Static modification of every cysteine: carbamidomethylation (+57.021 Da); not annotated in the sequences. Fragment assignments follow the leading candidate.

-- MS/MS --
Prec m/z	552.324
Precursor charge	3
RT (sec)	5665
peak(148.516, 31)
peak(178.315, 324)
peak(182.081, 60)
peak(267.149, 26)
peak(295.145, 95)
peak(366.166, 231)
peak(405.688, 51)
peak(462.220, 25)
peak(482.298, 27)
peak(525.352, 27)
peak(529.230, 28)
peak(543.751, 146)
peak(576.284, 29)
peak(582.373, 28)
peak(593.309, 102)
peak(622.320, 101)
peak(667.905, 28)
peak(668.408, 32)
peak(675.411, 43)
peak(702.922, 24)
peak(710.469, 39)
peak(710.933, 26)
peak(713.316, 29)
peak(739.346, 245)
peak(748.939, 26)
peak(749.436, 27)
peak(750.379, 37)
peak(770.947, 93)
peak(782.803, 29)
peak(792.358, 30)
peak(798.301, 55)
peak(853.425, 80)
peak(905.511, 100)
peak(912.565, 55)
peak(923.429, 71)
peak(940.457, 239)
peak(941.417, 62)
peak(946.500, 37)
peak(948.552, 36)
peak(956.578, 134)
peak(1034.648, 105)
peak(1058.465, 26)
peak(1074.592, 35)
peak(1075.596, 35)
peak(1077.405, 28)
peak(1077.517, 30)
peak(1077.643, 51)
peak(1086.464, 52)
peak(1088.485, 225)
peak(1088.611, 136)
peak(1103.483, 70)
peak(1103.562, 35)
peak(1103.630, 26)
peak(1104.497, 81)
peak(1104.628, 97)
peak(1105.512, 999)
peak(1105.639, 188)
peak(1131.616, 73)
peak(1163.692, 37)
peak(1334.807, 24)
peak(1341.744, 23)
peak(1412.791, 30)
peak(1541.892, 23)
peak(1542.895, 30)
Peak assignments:
m/z 675.411: y13^2+
m/z 710.933: y14^2+
m/z 525.352: z5
m/z 582.373: z6
m/z 710.469: z7
m/z 1034.648: z10
m/z 1163.692: z11
m/z 702.922: z14^2+
m/z 622.320: c6
m/z 750.379: c7
m/z 946.500: c9
m/z 1074.592: c10
m/z 1131.616: c11
m/z 1341.744: c13
m/z 1412.791: c14
m/z 770.947: c15^2+
m/z 1334.807: z13+H
m/z 1075.596: c10 isotope
First choice: SFAGLEQVPKGLPAKL
Certainty: fairly confident, 90%
PTMs: none
Elemental formula: C77H127N19O21
Share of listed intensity explained: 15%
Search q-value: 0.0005
Precursor neutral mass: 1653.950 Da
Residues the ladder does not order: S1-F2, G4-L5, V8-P9, L12-P13

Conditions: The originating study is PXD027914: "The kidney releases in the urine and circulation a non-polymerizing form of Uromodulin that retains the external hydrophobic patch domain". The sample was sourced from Homo sapiens. Experimental condition: method: Orbitrap Fusion Lumos, chymotrypsin digest, EThcD. Enzymatic digestion was performed using chymotrypsin. The method of fragmentation was EThcD.